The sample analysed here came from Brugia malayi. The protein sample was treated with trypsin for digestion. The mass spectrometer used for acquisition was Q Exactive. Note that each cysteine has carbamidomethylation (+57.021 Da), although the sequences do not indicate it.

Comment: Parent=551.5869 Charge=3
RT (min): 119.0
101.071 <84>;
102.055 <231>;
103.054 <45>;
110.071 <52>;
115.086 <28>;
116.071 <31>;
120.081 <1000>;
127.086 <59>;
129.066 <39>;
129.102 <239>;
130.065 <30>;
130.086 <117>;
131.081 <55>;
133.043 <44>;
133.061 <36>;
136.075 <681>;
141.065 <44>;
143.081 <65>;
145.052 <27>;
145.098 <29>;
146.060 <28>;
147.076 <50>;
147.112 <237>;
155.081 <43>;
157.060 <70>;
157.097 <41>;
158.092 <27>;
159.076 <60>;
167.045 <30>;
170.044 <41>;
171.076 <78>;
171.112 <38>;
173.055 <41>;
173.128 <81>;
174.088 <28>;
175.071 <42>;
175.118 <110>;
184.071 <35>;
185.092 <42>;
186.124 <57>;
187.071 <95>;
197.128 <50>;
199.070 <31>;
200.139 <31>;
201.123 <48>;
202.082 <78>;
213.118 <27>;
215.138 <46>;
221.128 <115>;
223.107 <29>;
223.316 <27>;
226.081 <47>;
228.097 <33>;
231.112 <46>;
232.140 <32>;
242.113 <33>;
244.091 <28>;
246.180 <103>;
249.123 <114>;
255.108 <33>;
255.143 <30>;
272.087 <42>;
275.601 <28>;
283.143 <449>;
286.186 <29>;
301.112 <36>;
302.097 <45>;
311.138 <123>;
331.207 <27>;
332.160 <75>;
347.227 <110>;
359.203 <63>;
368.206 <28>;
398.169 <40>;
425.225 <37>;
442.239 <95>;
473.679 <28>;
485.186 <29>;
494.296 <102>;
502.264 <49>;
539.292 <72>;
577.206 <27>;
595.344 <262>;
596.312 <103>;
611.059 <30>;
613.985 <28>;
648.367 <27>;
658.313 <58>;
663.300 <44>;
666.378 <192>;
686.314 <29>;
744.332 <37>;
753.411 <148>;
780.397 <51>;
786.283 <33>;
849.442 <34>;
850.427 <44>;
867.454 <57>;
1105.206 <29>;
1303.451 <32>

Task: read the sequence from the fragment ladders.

Since the precursor at m/z 551.5869 has charge 3+, its neutral mass is 1651.739 Da.

y ions, from the C-terminus, starting at water plus a proton (19.018):
y1 147.112: +128.094 = K
y2 246.180: +99.068 = V
y3 347.227: +101.047 = T
y4 494.296: +147.069 = F
y5 595.344: +101.048 = T
y6 666.378: +71.034 = A
y7 753.411: +87.033 = S
y8 867.454: +114.043 = N
Last y -> MH+ (whole peptide): 785.29 = a stretch of undetermined residues

b series (read from the N-terminus; start 1.007, a proton):
b2 311.138: +310.131 = a gap that could be F + Y
b3 398.169: +87.031 = S

The complement of y 867.454 lies 388.13 from b 398.169: a stretch of undetermined residues

Putting the steps together: (310.131 Da)S(388.13 Da)NSATFTVK. This is not a full sequence.

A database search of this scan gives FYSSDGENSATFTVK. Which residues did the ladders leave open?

FY weighs 310.132, for the gap of 310.131.
SDGE weighs 388.123, for the gap of 388.13.
The whole peptide comes to 1651.737 Da, against 1651.739 measured.

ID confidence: 99%
Assignments:
147.11	y1 +K
246.18	y2 +V
347.23	y3 +T
494.30	y4 +F
595.34	y5 +T
666.38	y6 +A
753.41	y7 +S
867.45	y8 +N
311.14	b2 +FY
398.17	b3 +S
129.10	y1-H2O
130.09	y1-NH3
648.37	y6-H2O
368.21	y7-H2O²⁺
849.44	y8-H2O
850.43	y8-NH3
425.23	y8-H2O²⁺
663.30	y13-NH3²⁺
744.33	y14-H2O²⁺
283.14	a2
131.08	internal SA-CO
141.07	internal SA-H2O
147.08	internal SS-CO
157.06	internal SS-H2O
159.08	internal SA
173.06	internal DG
173.13	internal TV-CO
174.09	internal NS-CO
175.07	internal SS
184.07	internal NS-H2O
187.07	internal GE
201.12	internal TV
202.08	internal NS
221.13	internal TF-CO
226.08	internal EN-H2O
231.11	internal TF-H2O
244.09	internal EN
249.12	internal TF
301.11	internal GEN
302.10	internal DGE
102.06	immonium E
120.08	immonium F
136.08	immonium Y